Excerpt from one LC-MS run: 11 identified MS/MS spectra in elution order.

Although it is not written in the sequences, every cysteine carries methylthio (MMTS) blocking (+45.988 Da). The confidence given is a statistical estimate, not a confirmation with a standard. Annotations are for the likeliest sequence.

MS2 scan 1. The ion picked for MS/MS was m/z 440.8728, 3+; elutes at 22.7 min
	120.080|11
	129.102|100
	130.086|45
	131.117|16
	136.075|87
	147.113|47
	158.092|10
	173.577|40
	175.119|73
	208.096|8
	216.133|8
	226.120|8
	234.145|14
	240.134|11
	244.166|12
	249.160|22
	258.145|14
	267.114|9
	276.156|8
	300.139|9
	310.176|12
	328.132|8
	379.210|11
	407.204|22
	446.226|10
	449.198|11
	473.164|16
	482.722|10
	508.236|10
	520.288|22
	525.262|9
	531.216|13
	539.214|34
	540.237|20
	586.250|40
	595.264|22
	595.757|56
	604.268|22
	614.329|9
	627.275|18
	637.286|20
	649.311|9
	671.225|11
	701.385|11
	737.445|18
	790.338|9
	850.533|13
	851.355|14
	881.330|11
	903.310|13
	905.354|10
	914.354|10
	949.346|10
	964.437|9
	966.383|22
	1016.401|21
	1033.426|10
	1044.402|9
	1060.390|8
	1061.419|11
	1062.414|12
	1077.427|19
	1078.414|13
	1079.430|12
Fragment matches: 147.113 (y1 +K), 244.166 (y2 +P), 964.437 (y9), 482.722 (y9++), 540.237 (y10++ +D), 129.102 (y1-H2O), 130.086 (y1-NH3), 905.354 (b8-H2O)
Best candidate: QLDRCSSSGPPK
Posterior probability: 90%
Mods: only the fixed ones
Elemental formula: C52H89N17O19S2
Calculated mass: 1319.5962 Da

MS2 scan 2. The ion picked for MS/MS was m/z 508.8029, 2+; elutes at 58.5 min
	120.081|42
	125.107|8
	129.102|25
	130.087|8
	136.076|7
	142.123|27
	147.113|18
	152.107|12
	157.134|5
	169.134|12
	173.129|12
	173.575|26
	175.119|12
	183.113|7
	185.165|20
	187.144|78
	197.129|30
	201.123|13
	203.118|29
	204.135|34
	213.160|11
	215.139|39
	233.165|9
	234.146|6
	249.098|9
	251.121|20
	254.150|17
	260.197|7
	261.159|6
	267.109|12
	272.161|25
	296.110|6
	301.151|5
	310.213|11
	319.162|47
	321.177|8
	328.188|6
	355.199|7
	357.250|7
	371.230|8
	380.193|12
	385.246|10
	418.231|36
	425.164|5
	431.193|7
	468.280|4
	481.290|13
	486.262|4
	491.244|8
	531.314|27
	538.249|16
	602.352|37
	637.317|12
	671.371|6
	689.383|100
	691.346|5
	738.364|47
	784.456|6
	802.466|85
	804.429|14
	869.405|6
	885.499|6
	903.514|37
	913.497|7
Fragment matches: 147.113 (y1 +K), 204.135 (y2 +G), 319.162 (y3 +D), 418.231 (y4 +V), 531.314 (y5 +L), 602.352 (y6 +A), 689.383 (y7 +S), 802.466 (y8 +L), 903.514 (y9 +T), 215.139 (b2 +LT), 129.102 (y1-H2O), 130.087 (y1-NH3), 301.151 (y3-H2O), 671.371 (y7-H2O), 784.456 (y8-H2O), 885.499 (y9-H2O), 197.129 (b2-H2O), 310.213 (b3-H2O), 468.280 (b5-H2O), 187.144 (a2), 173.129 (LS-CO internal), 183.113 (LS-H2O internal), 185.165 (LV-CO internal), 201.123 (LS internal), 213.160 (LV internal), 254.150 (LSA-H2O internal), 272.161 (LSA internal), 328.188 (LVD internal), 371.230 (SALV internal), 385.246 (LSAL internal)
Best candidate: LTLSALVDGK
Posterior probability: 99%
Mods: none
Elemental formula: C45H81N11O15
Calculated mass: 1015.5914 Da
Further peaks fit a co-eluting peptide: FMTVLCTR, charge 2, m/z 508.74; its peaks: 175.119 (y1), 425.164 (y3), 538.249 (y4), 637.317 (y5), 738.364 (y6), 869.405 (y7)

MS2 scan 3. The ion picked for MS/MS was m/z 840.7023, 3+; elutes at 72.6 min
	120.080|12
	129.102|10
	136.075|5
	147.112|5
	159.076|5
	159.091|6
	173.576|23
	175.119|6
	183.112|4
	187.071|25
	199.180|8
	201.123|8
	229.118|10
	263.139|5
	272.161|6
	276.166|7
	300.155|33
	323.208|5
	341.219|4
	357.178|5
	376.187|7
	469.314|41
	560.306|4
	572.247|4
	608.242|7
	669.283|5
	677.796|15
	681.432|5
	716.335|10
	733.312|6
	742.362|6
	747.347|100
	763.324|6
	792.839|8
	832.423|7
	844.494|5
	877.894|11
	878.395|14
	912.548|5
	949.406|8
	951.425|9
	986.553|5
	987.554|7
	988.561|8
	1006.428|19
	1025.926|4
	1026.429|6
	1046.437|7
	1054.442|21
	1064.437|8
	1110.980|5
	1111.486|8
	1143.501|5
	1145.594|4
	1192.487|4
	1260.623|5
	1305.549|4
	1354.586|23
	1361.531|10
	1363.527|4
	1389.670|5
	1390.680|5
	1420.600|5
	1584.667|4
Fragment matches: 175.119 (y1 +R), 276.166 (y2 +T), 747.347 (y7), 949.406 (y9 +SD), 1006.428 (y10 +G), 572.247 (y11++ +H), 1354.586 (y13 +PN), 677.796 (y13++), 1584.667 (y15 +TE), 792.839 (y15++), 877.894 (y17++ +GL), 951.425 (y18++ +F), 1025.926 (y19++ +C), 1054.442 (y20++ +G), 1110.980 (y21++ +L), 187.071 (b2 +GE), 300.155 (b3 +L), 669.283 (y13-NH3++), 733.312 (y14-H2O++), 159.076 (a2), 272.161 (a3), 608.242 (PNHGSD internal), 120.080 (immonium F), 878.395 (y17++ isotope), 1026.429 (y19++ isotope), 1111.486 (y21++ isotope)
Best candidate: GELLGCFGLTEPNHGSDPGGMETR
Posterior probability: 99%
Mods: only the fixed ones
Elemental formula: C104H162N30O37S3
Calculated mass: 2519.0879 Da

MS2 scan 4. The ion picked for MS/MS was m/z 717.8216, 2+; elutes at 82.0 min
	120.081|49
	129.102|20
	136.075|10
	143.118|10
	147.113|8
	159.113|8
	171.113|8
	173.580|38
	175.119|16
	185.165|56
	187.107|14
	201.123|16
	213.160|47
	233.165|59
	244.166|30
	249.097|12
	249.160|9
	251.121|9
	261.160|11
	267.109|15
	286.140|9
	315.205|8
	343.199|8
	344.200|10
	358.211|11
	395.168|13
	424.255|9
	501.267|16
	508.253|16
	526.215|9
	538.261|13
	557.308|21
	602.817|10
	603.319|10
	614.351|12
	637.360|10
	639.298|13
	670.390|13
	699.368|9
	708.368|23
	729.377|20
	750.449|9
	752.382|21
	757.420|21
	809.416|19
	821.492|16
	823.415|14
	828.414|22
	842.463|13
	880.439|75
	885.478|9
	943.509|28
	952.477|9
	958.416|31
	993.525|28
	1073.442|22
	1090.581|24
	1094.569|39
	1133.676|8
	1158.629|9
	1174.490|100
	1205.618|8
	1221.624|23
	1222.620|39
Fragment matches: 175.119 (y1 +R), 538.261 (y4 +FSE), 708.368 (y6 +GL), 809.416 (y7 +T), 958.416 (y8 +C), 1073.442 (y9 +D), 1174.490 (y10 +T), 261.160 (b2 +FI), 344.200 (b3-H2O), 233.165 (a2), 120.081 (immonium F)
Best candidate: FITDCTGLFSER
Posterior probability: 99%
Mods: only the fixed ones
Elemental formula: C62H95N15O20S2
Calculated mass: 1433.6319 Da

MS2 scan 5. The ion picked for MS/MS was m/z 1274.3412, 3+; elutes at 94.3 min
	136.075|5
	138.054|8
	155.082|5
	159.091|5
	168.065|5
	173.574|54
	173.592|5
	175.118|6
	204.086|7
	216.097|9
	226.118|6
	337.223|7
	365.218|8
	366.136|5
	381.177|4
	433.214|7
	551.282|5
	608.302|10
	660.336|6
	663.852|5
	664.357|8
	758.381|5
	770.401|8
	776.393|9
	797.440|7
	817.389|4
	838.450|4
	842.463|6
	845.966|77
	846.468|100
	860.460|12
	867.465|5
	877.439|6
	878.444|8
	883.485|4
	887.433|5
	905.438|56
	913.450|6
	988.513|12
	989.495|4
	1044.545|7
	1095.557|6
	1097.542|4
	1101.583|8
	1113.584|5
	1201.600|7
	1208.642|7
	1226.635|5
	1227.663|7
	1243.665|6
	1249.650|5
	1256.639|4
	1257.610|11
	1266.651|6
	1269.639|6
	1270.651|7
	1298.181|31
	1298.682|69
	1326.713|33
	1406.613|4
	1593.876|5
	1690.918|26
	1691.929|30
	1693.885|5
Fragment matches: 175.118 (y1 +R), 173.592 (y3++ +GN), 433.214 (y4 +S), 660.336 (y6 +NL), 860.460 (y8 +SL), 988.513 (y9 +Q), 1101.583 (y10 +L), 1326.713 (y12 +PQ), 663.852 (y12++), 1593.876 (y15 +PGL), 797.440 (y15++), 1690.918 (y16 +P), 845.966 (y16++), 1249.650 (y25++), 1298.181 (y26++ +P), 770.401 (b8), 883.485 (b9 +L), 1113.584 (b11 +ET), 842.463 (y8-H2O), 1095.557 (b11-H2O), 1208.642 (b12-H2O), 226.118 (GPA internal), 365.218 (LPPG internal), 381.177 (PPGE internal), 551.282 (PPGEGL internal), 846.468 (y16++ isotope), 1298.682 (y26++ isotope), 1691.929 (y16 isotope)
Best candidate: VLDLSGNALETLPPGEGLGPAEPPGLPQLQSLNLSGNR
Posterior probability: 90%
Mods: none
Elemental formula: C167H274N46O56
Calculated mass: 3820.0007 Da

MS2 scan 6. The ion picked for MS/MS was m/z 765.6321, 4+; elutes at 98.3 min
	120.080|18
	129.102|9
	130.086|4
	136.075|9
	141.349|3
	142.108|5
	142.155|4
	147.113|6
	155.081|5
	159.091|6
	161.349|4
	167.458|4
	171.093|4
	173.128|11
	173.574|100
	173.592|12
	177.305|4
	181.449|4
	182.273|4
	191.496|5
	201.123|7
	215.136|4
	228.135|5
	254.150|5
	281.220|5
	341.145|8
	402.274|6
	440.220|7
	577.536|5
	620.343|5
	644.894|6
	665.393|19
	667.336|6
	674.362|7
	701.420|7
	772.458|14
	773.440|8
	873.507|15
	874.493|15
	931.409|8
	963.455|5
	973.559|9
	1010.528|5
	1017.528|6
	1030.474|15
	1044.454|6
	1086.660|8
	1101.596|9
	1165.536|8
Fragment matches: 147.113 (y1 +K), 402.274 (y4 +AAL), 701.420 (y7 +DAL), 772.458 (y8 +A), 873.507 (y9 +T), 931.409 (b9), 1030.474 (b10 +V), 129.102 (y1-H2O), 130.086 (y1-NH3), 228.135 (AVG internal), 341.145 (PEN internal), 120.080 (immonium F)
Best candidate: KEAVGDDESVPENVLNFDDLTADALAALK
Posterior probability: 90%
Mods: none
Elemental formula: C132H211N33O50
Calculated mass: 3058.4983 Da

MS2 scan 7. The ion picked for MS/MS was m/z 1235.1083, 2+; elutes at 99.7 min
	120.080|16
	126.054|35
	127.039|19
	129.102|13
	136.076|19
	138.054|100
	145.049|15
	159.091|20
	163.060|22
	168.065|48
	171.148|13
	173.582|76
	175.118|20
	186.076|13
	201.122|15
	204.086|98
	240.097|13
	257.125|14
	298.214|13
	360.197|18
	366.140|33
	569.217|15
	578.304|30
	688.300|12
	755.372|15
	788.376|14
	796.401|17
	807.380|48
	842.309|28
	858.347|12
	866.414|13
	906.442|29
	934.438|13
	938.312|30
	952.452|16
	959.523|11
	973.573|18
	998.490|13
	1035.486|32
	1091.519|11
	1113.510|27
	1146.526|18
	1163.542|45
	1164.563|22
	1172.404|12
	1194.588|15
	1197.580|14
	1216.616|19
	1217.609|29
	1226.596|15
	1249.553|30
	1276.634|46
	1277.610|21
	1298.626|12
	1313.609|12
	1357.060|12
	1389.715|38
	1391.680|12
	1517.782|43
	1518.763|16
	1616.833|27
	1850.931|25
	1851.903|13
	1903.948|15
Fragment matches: 175.118 (y1 +R), 360.197 (y3 +GQ), 578.304 (y5 +FA), 807.380 (y7 +ND), 906.442 (y8 +V), 1035.486 (y9 +E), 1163.542 (y10 +Q), 1276.634 (y11 +L), 1389.715 (y12 +L), 1517.782 (y13 +Q), 1616.833 (y14 +V), 1850.931 (y16 +SF), 952.452 (b8), 1146.526 (y10-NH3), 688.300 (b6-H2O), 934.438 (b8-H2O), 1226.596 (prec-NH3++), 257.125 (AGQ internal), 120.080 (immonium F)
Best candidate: FSQQQSFVQLLQEVNDFAGQR
Posterior probability: 99%
Mods: none
Elemental formula: C109H165N31O35
Calculated mass: 2468.2084 Da

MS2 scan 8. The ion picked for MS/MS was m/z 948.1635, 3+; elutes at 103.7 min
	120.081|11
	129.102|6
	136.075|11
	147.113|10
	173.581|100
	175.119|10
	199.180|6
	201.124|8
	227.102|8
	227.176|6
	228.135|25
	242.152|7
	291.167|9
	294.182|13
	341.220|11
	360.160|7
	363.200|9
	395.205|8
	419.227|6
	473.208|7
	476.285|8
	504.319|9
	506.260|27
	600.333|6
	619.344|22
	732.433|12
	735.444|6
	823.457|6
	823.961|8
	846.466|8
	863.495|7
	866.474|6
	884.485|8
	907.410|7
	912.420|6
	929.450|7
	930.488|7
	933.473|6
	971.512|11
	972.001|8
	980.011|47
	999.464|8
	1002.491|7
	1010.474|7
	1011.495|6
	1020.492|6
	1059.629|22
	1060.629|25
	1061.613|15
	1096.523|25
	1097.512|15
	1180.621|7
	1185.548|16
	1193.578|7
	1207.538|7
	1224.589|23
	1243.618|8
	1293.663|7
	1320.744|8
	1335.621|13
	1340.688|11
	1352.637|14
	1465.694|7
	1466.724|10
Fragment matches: 147.113 (y1 +K), 291.167 (y3 +GS), 419.227 (y4 +Q), 506.260 (y5 +S), 619.344 (y6 +L), 732.433 (y7 +I), 846.466 (y8 +N), 1096.523 (y10 +CT), 1224.589 (y11 +Q), 1352.637 (y12 +Q), 1465.694 (y13 +L), 980.011 (y18++), 228.135 (b2 +VQ), 341.220 (b3 +L), 600.333 (b6 +ATS), 884.485 (b9 +IGN), 129.102 (y1-H2O), 930.488 (y9-NH3), 1207.538 (y11-NH3), 1335.621 (y12-NH3), 866.474 (b9-H2O), 294.182 (PPV internal)
Best candidate: VQLATSIGNPPVSLLQQCTNILSQGSK
Posterior probability: 99%
Mods: only the fixed ones
Elemental formula: C121H208N34O40S2
Calculated mass: 2841.4728 Da

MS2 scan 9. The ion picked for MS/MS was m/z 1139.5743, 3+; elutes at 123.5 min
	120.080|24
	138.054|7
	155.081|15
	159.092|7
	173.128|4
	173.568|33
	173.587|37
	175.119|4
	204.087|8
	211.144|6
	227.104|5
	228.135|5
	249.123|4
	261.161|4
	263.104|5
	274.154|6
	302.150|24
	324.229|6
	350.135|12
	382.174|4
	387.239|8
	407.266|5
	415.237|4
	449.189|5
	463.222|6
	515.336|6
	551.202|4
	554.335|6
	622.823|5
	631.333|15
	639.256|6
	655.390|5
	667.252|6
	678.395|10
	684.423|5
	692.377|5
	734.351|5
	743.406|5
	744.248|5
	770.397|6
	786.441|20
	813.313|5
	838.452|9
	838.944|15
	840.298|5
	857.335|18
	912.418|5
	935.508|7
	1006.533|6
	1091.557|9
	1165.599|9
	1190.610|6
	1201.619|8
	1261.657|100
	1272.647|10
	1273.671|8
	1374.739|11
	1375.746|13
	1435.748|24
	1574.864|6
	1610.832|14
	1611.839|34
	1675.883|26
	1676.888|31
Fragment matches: 175.119 (y1 +R), 515.336 (y5), 678.395 (y6 +Y), 1006.533 (y9 +AQE), 1261.657 (y12 +PGT), 631.333 (y12++), 1374.739 (y13 +L), 1675.883 (y16 +PGF), 838.452 (y16++), 744.248 (b6), 857.335 (b7 +I), 622.823 (y12-NH3++), 840.298 (b7-NH3), 228.135 (GGI internal), 302.150 (PGF internal), 324.229 (IPL internal), 350.135 (EYG internal), 415.237 (PGFL internal), 463.222 (TFVD internal), 120.080 (immonium F), 1375.746 (y13 isotope), 1676.888 (y16 isotope)
Best candidate: FCDAFNIPLITFVDVPGFLPGTAQEYGGIIR
Posterior probability: 90%
Mods: only the fixed ones
Elemental formula: C160H238N36O43S2
Calculated mass: 3415.6985 Da

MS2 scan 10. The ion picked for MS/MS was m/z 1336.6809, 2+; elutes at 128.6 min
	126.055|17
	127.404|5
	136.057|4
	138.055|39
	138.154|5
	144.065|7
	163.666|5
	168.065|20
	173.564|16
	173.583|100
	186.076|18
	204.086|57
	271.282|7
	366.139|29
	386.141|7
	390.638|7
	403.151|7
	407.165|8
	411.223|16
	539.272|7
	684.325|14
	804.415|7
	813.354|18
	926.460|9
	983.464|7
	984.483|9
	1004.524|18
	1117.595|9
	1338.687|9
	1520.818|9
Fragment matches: 804.415 (y7), 1004.524 (y9 +SL), 1117.595 (y10 +I), 411.223 (b4), 684.325 (b7 +SDA), 813.354 (b8 +E), 926.460 (b9 +L), 983.464 (b10 +G)
Best candidate: [Gln->pyro-Glu]-QTVVSDAELGAVESSVISLLQEAESK
Posterior probability: 90%
Mods: cyclisation to pyroglutamate on the N-terminus
Elemental formula: C114H190N28O45
Calculated mass: 2671.3440 Da

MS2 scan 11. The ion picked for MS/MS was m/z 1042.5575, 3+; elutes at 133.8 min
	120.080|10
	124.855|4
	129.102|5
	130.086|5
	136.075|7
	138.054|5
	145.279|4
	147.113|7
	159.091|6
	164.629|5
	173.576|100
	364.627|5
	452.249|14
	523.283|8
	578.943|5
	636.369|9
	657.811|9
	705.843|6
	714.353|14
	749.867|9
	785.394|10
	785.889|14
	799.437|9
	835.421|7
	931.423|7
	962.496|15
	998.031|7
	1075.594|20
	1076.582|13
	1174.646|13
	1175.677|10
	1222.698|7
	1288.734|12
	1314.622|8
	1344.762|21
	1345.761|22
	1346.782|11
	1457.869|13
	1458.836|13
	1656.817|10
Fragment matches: 147.113 (y1 +K), 452.249 (y4 +FSA), 523.283 (y5 +A), 636.369 (y6 +L), 799.437 (y7 +Y), 962.496 (y8 +Y), 1075.594 (y9 +I), 1174.646 (y10 +V), 1344.762 (y12 +GI), 1457.869 (y13 +I), 1314.622 (b12), 129.102 (y1-H2O), 130.086 (y1-NH3), 120.080 (immonium F), 136.075 (immonium Y), 159.091 (immonium W), 1345.761 (y12 isotope)
Best candidate: GTWNGPWVSTEVLAAVIGIVIYYLAFSAK
Posterior probability: 90%
Mods: none
Elemental formula: C151H225N33O39
Calculated mass: 3124.6637 Da

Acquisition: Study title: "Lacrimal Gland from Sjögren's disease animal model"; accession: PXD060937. This sample is of Mus musculus origin. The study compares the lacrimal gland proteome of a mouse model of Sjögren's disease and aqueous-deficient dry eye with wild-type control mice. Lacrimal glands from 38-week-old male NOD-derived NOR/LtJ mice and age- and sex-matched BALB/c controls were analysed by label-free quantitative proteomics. Conditions of this sample: material: lacrimal gland; strain: BALB/c; health: healthy control; time: 38 weeks of age; extract: urea lysate, S-Trap tryptic digest. The digesting enzyme was trypsin. Fragmentation was carried out by HCD, with Orbitrap Fusion ETD as the instrument.